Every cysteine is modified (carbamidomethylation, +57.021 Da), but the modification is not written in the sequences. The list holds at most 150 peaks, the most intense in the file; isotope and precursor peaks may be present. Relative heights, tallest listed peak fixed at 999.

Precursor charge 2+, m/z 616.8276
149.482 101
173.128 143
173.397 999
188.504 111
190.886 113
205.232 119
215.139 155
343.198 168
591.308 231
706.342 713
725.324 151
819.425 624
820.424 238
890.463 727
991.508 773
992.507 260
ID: GAITALDTVESR
Est. probability: 90%
Mods: none
Calculated monoisotopic mass: 1231.6408 Da
Error: -0.1 ppm
Explained intensity: 69%
Backbone bonds with an ion: 5 of 11
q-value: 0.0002
Protein's organism: Ferrimicrobium acidiphilum
Measured neutral mass: 1231.641 Da
Termini: one end was not made by the enzyme
Order not shown by the fragments: G1-I3, T8-R12
Fragment annotation:
| m/z | ion |
|---|---|
| 591.308 | y5+ |
| 706.342 | y6+ |
| 819.425 | y7+ |
| 890.463 | y8+ |
| 991.508 | y9+ |
| 343.198 | b4+ |
| 215.139 | internal-IT |
| 820.424 | y7+ iso1 |
| 992.507 | y9+ iso1 |

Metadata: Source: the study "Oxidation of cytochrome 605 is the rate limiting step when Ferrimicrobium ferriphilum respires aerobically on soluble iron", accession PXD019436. The analysed material came from Ferrimicrobium acidiphilum DSM 19497. Recorded for this sample: run type: fraction series; strain: DSM 19497; material: cells; fraction: basic reverse phase fraction 05. The sample was digested using trypsin. Mass spectrometer Orbitrap Fusion, fragmentation HCD.